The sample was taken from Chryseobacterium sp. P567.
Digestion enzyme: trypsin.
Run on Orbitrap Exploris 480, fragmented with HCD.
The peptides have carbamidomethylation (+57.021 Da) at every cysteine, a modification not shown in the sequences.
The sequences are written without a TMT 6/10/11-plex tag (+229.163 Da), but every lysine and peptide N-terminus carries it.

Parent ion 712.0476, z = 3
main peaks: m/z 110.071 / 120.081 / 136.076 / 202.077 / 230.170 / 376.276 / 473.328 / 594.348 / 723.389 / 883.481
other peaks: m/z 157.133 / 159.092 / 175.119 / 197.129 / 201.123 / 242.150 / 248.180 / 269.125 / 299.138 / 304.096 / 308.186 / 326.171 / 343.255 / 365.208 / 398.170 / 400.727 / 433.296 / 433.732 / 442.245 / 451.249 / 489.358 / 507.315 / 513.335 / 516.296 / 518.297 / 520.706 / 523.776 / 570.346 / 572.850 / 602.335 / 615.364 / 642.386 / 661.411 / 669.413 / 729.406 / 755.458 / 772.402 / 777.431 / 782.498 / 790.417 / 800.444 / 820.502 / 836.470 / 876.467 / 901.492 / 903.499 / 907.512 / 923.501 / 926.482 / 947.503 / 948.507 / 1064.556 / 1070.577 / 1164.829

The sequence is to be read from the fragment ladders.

Given a precursor m/z of 712.0476 and a charge of 3+, the neutral mass equals 2133.121 Da.

y ladder, read from the C-terminal end, beginning with water plus a proton (19.018):
y1 376.276: +357.258 = K(+229.16)
y2 507.315: +131.039 = M
y3 594.348: +87.033 = S
y4 723.389: +129.041 = E
y5 836.470: +113.081 = L/I
y6 907.512: +71.042 = A
y7 1070.577: +163.065 = Y
Step from the last y ion to MH+: 1063.55 = unidentified residues

Take a proton (1.007) as the start and read the b series from the N-terminus:
b(n) 516.296: +515.289 = unidentified residues
b(n) 615.364: +99.068 = V
b(n) 729.406: +114.042 = N
b(n) 800.444: +71.038 = A
b(n) 901.492: +101.048 = T
b(n) 1064.556: +163.064 = Y

Together the steps give <515.289>VNATYYALESMK, with each open stretch written as its mass. Each L may be isoleucine.

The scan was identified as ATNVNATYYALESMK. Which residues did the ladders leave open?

515.289: [TMT6plex]-ATN, 515.291 by calculation
Peptide mass: 2133.118 Da (calculated).

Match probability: 0.99
Peak identities:
- 376.28: y1
- 507.32: y2
- 594.35: y3
- 723.39: y4
- 836.47: y5
- 907.51: y6
- 1070.58: y7
- 516.30: b3
- 615.36: b4
- 729.41: b5
- 800.44: b6
- 901.49: b7
- 1064.56: b8
- 883.48: b7-H2O
- 398.17: internal-YYA
- 136.08: imm(Y)
- 230.17: intact tag